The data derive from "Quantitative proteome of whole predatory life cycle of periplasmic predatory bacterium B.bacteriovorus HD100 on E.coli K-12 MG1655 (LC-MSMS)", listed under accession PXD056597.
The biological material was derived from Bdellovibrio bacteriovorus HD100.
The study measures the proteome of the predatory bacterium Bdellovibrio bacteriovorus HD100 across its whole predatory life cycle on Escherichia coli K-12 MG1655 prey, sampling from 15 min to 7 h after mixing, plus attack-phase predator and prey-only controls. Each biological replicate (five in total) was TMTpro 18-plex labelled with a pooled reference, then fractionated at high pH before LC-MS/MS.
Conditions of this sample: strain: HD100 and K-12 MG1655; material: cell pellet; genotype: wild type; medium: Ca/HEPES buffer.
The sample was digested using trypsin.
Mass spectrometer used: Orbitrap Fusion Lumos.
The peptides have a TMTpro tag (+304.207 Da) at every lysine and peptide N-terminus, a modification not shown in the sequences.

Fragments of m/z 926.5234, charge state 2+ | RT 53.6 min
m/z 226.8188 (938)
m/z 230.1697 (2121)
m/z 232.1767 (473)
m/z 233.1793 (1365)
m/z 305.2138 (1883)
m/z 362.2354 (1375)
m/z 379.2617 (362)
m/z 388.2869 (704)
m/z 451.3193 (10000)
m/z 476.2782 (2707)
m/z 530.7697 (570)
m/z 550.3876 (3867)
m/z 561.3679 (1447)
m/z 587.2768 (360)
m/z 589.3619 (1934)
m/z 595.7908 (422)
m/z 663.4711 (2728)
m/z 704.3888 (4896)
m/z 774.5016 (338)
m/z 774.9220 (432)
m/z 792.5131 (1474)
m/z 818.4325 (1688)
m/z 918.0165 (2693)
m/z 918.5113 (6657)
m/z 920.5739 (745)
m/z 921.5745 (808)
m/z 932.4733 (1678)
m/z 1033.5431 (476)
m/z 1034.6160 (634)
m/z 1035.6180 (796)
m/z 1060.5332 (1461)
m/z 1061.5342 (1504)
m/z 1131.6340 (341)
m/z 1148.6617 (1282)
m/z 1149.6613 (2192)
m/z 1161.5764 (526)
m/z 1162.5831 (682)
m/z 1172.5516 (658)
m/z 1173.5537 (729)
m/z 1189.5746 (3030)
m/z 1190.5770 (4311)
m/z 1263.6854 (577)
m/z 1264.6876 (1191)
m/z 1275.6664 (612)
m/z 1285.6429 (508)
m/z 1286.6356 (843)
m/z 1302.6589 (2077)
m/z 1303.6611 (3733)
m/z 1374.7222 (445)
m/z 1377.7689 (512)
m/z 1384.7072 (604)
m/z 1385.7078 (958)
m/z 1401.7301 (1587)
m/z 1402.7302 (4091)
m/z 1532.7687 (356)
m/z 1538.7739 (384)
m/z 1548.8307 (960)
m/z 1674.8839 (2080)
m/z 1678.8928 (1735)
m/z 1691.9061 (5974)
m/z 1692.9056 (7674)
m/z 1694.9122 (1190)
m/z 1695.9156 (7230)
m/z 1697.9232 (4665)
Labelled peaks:
| m/z | ion |
|---|---|
| 451.3193 | y1 +K |
| 550.3876 | y2 +V |
| 663.4711 | y3 +L |
| 792.5131 | y4 +E |
| 920.5739 | y5 +Q |
| 1034.6160 | y6 +N |
| 1148.6617 | y7 +N |
| 1263.6854 | y8 +D |
| 362.2354 | b1 +G |
| 476.2782 | b2 +N |
| 589.3619 | b3 +L |
| 704.3888 | b4 +D |
| 818.4325 | b5 +N |
| 932.4733 | b6 +N |
| 1060.5332 | b7 +Q |
| 1189.5746 | b8 +E |
| 1302.6589 | b9 +L |
| 1401.7301 | b10 +V |
| 774.5016 | y4-H2O |
| 1131.6340 | y7-NH3 |
| 1172.5516 | b8-NH3 |
| 1285.6429 | b9-NH3 |
| 1384.7072 | b10-NH3 |
| 561.3679 | a3 |
| 1161.5764 | a8 |
| 918.0165 | parent-NH3++ |
| 305.2138 | cleaved tag |
| 921.5745 | y5 iso1 |
| 1035.6180 | y6 iso1 |
| 1061.5342 | b7 iso1 |
| 1162.5831 | a8 iso1 |
| 1173.5537 | b8-NH3 iso1 |
| 1190.5770 | b8 iso1 |
| 1385.7078 | b10-NH3 iso1 |
Candidate: GNLDNNQELVK
Reliability: almost certain
Modifications: only the fixed ones | Elemental formula: C67[13C]14H136N18[15N]4O26 | Error: -1.3 ppm | Explained intensity: 51% | Bonds covered: 10 of 10 | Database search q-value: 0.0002 | Order taken from the database: none